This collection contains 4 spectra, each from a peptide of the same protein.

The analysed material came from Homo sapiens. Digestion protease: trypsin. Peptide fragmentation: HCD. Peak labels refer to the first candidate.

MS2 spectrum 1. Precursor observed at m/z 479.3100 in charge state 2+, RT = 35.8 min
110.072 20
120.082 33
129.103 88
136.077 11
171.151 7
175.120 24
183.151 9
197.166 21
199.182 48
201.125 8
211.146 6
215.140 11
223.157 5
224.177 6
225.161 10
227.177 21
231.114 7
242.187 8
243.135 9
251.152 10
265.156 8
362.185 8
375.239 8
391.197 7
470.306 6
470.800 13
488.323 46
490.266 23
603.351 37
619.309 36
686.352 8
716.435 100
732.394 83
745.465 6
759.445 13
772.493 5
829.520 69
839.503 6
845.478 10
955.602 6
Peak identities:
175.12	y1 +R
375.24	y3 +TV
488.32	y4 +L
603.35	y5 +N(+0.98)
716.44	y6 +L
829.52	y7 +L
242.19	b2 +KL
470.31	b4 +LN(+0.98)
224.18	b2-H2O
225.16	b2-NH3
470.80	parent-NH3++
Plausible peptides:
  KLLN(+0.98)LTVR	0.99

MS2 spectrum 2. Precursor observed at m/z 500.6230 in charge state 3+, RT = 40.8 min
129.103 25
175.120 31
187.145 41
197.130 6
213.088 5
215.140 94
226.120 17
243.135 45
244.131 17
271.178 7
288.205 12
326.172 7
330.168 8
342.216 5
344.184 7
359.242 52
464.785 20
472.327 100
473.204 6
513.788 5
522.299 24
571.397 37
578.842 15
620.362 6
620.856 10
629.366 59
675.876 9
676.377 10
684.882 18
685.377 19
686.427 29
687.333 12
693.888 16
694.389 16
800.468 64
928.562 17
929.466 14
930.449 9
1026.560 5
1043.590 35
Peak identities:
175.12	y1 +R
288.21	y2 +I
359.24	y3 +A
472.33	y4 +L
571.40	y5 +V
686.43	y6 +N(+0.98)
800.47	y7 +N
928.56	y8 +K
464.79	y8++
1043.59	y9 +D
522.30	y9++
578.84	y10++ +L
629.37	y11++ +T
693.89	y12++ +E
243.14	b2 +LE
344.18	b3 +T
929.47	b8
271.18	y2-NH3
342.22	y3-NH3
1026.56	y9-NH3
513.79	y9-NH3++
620.36	y11-H2O++
620.86	y11-NH3++
684.88	y12-H2O++
685.38	y12-NH3++
326.17	b3-H2O
215.14	a2
244.13	int DK
330.17	int TLD
473.20	int DKNN(+0.98)
694.39	y12++ isotope
Plausible peptides:
  LETLDKNN(+0.98)VLAIR	0.98

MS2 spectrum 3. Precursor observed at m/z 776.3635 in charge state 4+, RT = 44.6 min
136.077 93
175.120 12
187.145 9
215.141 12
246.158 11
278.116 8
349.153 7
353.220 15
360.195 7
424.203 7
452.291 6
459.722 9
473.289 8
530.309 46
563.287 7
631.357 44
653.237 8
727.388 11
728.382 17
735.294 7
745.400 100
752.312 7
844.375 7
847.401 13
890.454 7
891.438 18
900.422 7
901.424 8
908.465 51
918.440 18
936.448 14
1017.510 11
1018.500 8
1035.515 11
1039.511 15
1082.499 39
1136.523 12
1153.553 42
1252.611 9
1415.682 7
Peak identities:
175.12	y1 +R
246.16	y2 +A
473.29	y4 +NI
530.31	y5 +G
631.36	y6 +T
745.40	y7 +N
908.47	y8 +Y
1039.51	y9 +M
1153.55	y10 +N
1252.61	y11 +V
1415.68	y12 +Y
215.14	b2 +IT
563.29	b5 +YGQ
936.45	b10
1035.52	b11 +V
727.39	y7-H2O
890.45	y8-H2O
891.44	y8-NH3
1136.52	y10-NH3
360.20	b3-H2O
847.40	b9-H2O
918.44	b10-H2O
1017.51	b11-H2O
1018.50	b11-NH3
187.15	a2
278.12	int YN
349.15	int YGQ
136.08	imm Y
Plausible peptides:
  ITYGQGSGTAVYNNNM(+15.99)YVNMYNTGNIAR	0.99

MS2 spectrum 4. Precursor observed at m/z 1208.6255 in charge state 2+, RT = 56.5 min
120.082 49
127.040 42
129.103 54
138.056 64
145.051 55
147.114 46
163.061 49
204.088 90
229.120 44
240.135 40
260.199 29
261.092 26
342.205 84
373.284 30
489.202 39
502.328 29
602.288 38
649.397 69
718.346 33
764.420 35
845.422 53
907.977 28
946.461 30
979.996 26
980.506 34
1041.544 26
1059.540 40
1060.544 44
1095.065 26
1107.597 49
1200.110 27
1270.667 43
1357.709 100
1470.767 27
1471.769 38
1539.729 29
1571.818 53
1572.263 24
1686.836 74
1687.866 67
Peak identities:
147.11	y1 +K
260.20	y2 +I
373.28	y3 +L
502.33	y4 +E
649.40	y5 +F
764.42	y6 +D
1107.60	y9 +TEL
1270.67	y10 +Y
1357.71	y11 +S
1470.77	y12 +I
1571.82	y13 +T
1686.84	y14 +D
907.98	y15++ +K
229.12	b2 +ID
342.21	b3 +I
602.29	b5 +ME
845.42	b7 +KD
946.46	b8 +T
1059.54	b9 +I
1539.73	b13
129.10	y1-H2O
1041.54	b9-H2O
1200.11	parent-NH3++
261.09	int ME
489.20	int DIME
120.08	imm F
1060.54	b9 isotope
1471.77	y12 isotope
Plausible peptides:
  IDIMEKDTISYTELDFELIK	0.99

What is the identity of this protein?
Olfactomedin-4 (OLFM4, Q6UX06).

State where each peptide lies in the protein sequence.
KLLNLTVR (133-140), IDIMEKDTISYTELDFELIK (141-160), LETLDKNNVLAIR (201-213), ITYGQGSGTAVYNNNMYVNMYNTGNIAR (323-350).

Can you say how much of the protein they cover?
Coverage: 69 of 510 residues, 14%.